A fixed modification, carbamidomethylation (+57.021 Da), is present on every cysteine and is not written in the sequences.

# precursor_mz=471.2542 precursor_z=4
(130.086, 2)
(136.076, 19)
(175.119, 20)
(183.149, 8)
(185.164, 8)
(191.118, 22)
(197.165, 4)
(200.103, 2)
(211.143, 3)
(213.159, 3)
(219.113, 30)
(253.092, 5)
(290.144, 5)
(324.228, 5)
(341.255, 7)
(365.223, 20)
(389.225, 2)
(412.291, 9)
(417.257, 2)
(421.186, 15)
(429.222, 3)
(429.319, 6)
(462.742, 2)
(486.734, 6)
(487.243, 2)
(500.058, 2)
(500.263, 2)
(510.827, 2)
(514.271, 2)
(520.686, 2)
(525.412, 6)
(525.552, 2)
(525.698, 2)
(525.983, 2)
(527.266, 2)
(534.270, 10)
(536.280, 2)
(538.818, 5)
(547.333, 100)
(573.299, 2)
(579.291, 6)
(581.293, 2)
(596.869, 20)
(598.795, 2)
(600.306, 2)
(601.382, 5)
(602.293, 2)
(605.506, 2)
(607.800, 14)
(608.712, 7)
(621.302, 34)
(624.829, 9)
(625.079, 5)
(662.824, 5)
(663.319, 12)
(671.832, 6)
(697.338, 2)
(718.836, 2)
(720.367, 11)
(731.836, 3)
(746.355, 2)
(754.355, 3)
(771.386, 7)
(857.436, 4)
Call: KVIAQQK[+114.0429]DHVSLMDR
Probability: 0.99
Molecular formula: C79H136N26O25S | Calculated monoisotopic mass: 1880.9891 Da | Cleavages seen: 12 of 14 | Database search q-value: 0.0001 | From protein: E3 ubiquitin-protein ligase RNF213 (Rnf213, E9Q555) | Residues: 4258-4272 | Species: Mus musculus | Observed mass: 1880.988 Da | Order not shown by the fragments: K1-I3
Marked peaks:
| m/z | ion |
|---|---|
| 175.119 | y1 |
| 290.144 | y2 |
| 421.186 | y3 |
| 534.270 | y4 |
| 621.302 | y5 |
| 720.367 | y6 |
| 857.436 | y7 |
| 429.222 | y7^2 |
| 486.734 | y8^2 |
| 607.800 | y9^2 |
| 671.832 | y10^2 |
| 771.386 | y12^2 |
| 341.255 | b3 |
| 412.291 | b4 |
| 598.795 | y9-18^2 |
| 662.824 | y10-18^2 |
| 663.319 | y10-17^2 |
| 211.143 | b2-17 |
| 324.228 | b3-17 |
| 573.299 | b9-17^2 |

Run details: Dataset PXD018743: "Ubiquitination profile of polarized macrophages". Taxonomy: Mus musculus. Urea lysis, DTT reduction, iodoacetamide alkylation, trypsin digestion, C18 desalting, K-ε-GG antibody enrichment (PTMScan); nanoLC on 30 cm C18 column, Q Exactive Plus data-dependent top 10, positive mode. Experimental condition: material: macrophages; treatment: vehicle (PBS); extract: K-ε-GG ubiquitin remnant peptide enrichment. The digesting enzyme was trypsin. These are HCD spectra.